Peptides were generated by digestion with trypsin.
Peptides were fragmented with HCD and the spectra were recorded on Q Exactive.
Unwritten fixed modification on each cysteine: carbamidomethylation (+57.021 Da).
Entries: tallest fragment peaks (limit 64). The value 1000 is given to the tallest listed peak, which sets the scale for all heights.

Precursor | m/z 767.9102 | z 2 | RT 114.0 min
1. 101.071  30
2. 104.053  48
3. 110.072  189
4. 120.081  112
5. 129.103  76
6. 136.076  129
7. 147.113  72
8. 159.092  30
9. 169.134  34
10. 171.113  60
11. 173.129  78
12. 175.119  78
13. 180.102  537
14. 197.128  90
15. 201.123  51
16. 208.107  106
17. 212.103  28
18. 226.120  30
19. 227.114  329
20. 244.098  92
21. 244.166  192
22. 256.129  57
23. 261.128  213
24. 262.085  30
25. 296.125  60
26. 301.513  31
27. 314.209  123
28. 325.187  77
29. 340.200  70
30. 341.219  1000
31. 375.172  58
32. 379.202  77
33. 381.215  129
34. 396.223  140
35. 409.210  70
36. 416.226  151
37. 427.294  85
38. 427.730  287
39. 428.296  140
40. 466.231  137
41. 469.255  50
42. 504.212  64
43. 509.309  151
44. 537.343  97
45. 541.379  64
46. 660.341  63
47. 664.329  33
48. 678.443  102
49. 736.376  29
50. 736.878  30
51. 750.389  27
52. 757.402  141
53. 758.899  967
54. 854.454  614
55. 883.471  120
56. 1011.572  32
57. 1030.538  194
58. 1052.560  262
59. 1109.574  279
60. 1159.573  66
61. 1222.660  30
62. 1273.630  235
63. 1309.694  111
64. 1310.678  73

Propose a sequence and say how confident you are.
QPSLGPTPPPFPGSR, 90%

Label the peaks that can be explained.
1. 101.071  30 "a1+"
2. 104.053  48 "?"
3. 110.072  189 "?"
4. 120.081  112 "imm. F"
5. 129.103  76 "?"
6. 136.076  129 "?"
7. 147.113  72 "?"
8. 159.092  30 "?"
9. 169.134  34 "?"
10. 171.113  60 "LG internal"
11. 173.129  78 "SL-CO internal"
12. 175.119  78 "y1+"
13. 180.102  537 "?"
14. 197.128  90 "?"
15. 201.123  51 "SL internal"
16. 208.107  106 "b2-H2O+"
17. 212.103  28 "?"
18. 226.120  30 "b2+"
19. 227.114  329 "?"
20. 244.098  92 "?"
21. 244.166  192 "?"
22. 256.129  57 "GPT internal"
23. 261.128  213 "?"
24. 262.085  30 "?"
25. 296.125  60 "b3-NH3+"
26. 301.513  31 "?"
27. 314.209  123 "?"
28. 325.187  77 "?"
29. 340.200  70 "?"
30. 341.219  1000 "?"
31. 375.172  58 "?"
32. 379.202  77 "y7++"
33. 381.215  129 "?"
34. 396.223  140 "?"
35. 409.210  70 "b4-NH3+"
36. 416.226  151 "y4+"
37. 427.294  85 "?"
38. 427.730  287 "y8++"
39. 428.296  140 "?"
40. 466.231  137 "b5-NH3+"
41. 469.255  50 "?"
42. 504.212  64 "?"
43. 509.309  151 "?"
44. 537.343  97 "?"
45. 541.379  64 "?"
46. 660.341  63 "y6+"
47. 664.329  33 "b7-NH3+"
48. 678.443  102 "?"
49. 736.376  29 "?"
50. 736.878  30 "?"
51. 750.389  27 "?"
52. 757.402  141 "y7+"
53. 758.899  967 "parent-H2O++"
54. 854.454  614 "y8+"
55. 883.471  120 "?"
56. 1011.572  32 "?"
57. 1030.538  194 "?"
58. 1052.560  262 "y10+"
59. 1109.574  279 "y11+"
60. 1159.573  66 "?"
61. 1222.660  30 "y12+"
62. 1273.630  235 "?"
63. 1309.694  111 "y13+"
64. 1310.678  73 "?"
Probably co-isolated: LM[Oxidation]NEFTNMPVPPK (2+), giving y1+ 147.11, y2+ 244.17, b2+ 261.13, y3+ 341.22, b3+ 375.17, b4+ 504.21, y5+ 537.34, y8+ 883.47, y9+ 1030.54, y11+ 1273.63